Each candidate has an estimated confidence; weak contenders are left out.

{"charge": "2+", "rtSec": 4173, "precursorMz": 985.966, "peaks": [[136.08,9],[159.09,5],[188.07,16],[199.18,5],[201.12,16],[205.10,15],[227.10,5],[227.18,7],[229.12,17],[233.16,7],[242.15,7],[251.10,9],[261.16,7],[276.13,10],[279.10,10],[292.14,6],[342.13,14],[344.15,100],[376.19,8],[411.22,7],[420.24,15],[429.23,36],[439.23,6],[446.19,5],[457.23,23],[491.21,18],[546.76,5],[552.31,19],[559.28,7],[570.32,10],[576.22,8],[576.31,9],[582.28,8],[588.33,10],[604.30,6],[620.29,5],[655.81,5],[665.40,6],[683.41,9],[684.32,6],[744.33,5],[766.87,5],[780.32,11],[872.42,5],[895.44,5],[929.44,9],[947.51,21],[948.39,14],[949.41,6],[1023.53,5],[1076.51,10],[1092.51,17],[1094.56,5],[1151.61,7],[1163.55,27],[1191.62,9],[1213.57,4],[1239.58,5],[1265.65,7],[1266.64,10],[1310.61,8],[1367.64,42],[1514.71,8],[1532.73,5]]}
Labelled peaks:
205.10: y1 +W
276.13: y2 +A
780.32: y6
948.39: y8 +PA
1076.51: y9 +K
1213.57: y10 +H
1367.64: y12 +PG
684.32: y12++
1514.71: y13 +F
929.44: y16++ +DDI
229.12: b2 +LD
344.15: b3 +D
457.23: b4 +I
604.30: b5 +F
895.44: b8 +PGH
1023.53: b9 +K
1191.62: b11 +PA
1532.73: b14 +PED
766.87: b14++
439.23: b4-H2O
201.12: a2
429.23: a4
227.10: internal PE
233.16: internal IF-CO
251.10: internal DY-CO
261.16: internal IF
279.10: internal DY
292.14: internal PGH
342.13: internal PED
376.19: internal DIF
420.24: internal PGHK
491.21: internal DDIF
588.33: internal PGHKPA
136.08: imm Y
159.09: imm W
Best hit: LDDIFPGHKPAPEDYAW
Confidence: 0.99
Other candidates: none in contention
Monoisotopic mass: 1969.9210 Da; Share of listed intensity explained: 65%; Bond coverage: 12 of 16; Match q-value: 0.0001; Protein: Oxidoreductase aldo/keto reductase family (MXAN_0678, Q1DEH7); Protein positions: 307-323; Species: Myxococcus xanthus; Neutral mass: 1969.917 Da; Residues the ladder does not order: P6-G7, P10-A11, P12-D14

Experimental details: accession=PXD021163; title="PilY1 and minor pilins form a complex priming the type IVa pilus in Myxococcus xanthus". The sample comes from Myxococcus xanthus DK 1622. Sample conditions: strain: DK1622 derivative. Proteins were digested with trypsin. Mass spectrometer: Q Exactive.